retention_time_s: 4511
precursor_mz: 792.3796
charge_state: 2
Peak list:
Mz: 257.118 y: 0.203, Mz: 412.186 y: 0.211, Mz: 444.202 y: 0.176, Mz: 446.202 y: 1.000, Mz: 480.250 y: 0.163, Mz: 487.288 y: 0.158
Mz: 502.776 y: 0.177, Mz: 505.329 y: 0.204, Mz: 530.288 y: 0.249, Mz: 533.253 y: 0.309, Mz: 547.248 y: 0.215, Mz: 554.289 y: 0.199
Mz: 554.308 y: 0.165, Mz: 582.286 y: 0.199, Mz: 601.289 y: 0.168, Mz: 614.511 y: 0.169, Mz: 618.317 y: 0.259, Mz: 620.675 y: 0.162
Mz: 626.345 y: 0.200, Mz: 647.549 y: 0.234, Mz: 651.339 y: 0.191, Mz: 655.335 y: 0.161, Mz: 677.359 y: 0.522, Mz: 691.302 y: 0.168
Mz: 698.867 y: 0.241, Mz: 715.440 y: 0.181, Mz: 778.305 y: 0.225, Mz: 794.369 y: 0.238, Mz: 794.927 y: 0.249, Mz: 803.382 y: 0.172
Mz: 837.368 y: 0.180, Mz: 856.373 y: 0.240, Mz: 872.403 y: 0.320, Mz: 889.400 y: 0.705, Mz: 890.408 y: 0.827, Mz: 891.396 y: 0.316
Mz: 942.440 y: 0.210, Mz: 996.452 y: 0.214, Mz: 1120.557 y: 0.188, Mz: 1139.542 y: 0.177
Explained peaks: 446.202 is y4; 547.248 is y5 +T; 691.302 is y7 +GS; 889.400 is y9 +PT; 412.186 is b3 +YFT; 582.286 is b5 +LG; 677.359 is b6-H2O; 1120.557 is b11-H2O; 554.289 is a5; 444.202 is internal PTGST
Peptide candidates:
  YFTLGLPTGSTPLGC(cam) | fairly high, 90%
Molecular formula: C72H110N16O22S; Mass error: -16.1 ppm; Share of listed intensity explained: 34%; Bonds covered: 6 of 14; Neutral mass: 1582.745 Da

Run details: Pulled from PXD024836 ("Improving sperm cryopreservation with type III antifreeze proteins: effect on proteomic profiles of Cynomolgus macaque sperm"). The digestion used trypsin. Data acquired on timsTOF Pro.